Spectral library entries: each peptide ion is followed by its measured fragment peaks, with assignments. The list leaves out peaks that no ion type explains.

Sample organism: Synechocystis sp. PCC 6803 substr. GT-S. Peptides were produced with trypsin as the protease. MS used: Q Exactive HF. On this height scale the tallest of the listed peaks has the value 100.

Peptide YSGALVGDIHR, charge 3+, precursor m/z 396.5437
86.097 / 100 "imm(L/I)"
110.071 / 1 "imm(H)"
136.076 / 15 "imm(Y)"
158.092 / 2 "y1-NH3"
175.119 / 20 "y1"
216.098 / 3 "internal-SGA"
223.107 / 3 "a2"
242.150 / 2 "internal-GAL"
312.178 / 1 "y2"
329.184 / 1 "internal-SGAL"
348.692 / 1 "y6++"
425.262 / 2 "y3"
540.291 / 1 "y4"
597.309 / 9 "y5"
696.377 / 5 "y6"
P(correct): 0.99

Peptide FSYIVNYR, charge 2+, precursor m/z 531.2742
86.097 / 35 "imm(L/I)"
120.081 / 100 "imm(F)"
136.076 / 86 "imm(Y)"
175.119 / 11 "y1"
207.113 / 48 "a2"
217.097 / 5 "b2-H2O"
223.108 / 7 "internal-SY-CO"
235.107 / 25 "b2"
249.160 / 24 "internal-YI-CO"
251.102 / 5 "internal-SY"
277.155 / 8 "internal-YI"
321.155 / 3 "y2-NH3"
338.180 / 4 "y2"
364.186 / 2 "internal-SYI"
380.160 / 23 "b3-H2O"
398.171 / 9 "b3"
435.198 / 5 "y3-NH3"
452.224 / 20 "y3"
534.269 / 2 "y4-NH3"
551.293 / 80 "y4"
664.377 / 57 "y5"
827.440 / 58 "y6"
896.460 / 4 "y7-H2O"
914.472 / 32 "y7"
P(correct): 0.99

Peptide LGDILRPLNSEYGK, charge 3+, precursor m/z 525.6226
129.102 / 8 "y1-H2O"
130.087 / 5 "y1-NH3"
136.076 / 10 "imm(Y)"
143.118 / 8 "a2"
147.113 / 10 "y1"
171.113 / 17 "b2"
186.123 / 3 "y2-H2O"
201.123 / 8 "internal-DI-CO"
204.134 / 16 "y2"
229.118 / 3 "internal-DI"
286.140 / 17 "b3"
349.164 / 8 "y6++"
367.197 / 16 "y3"
532.282 / 7 "y9++"
583.273 / 3 "y5"
588.823 / 26 "y10++"
645.364 / 23 "y11++"
697.320 / 2 "y6"
702.877 / 39 "y12++"
722.381 / 3 "y13-H2O++"
722.881 / 30 "y13-NH3++"
731.388 / 100 "y13++"
907.453 / 7 "y8"
P(correct): 0.99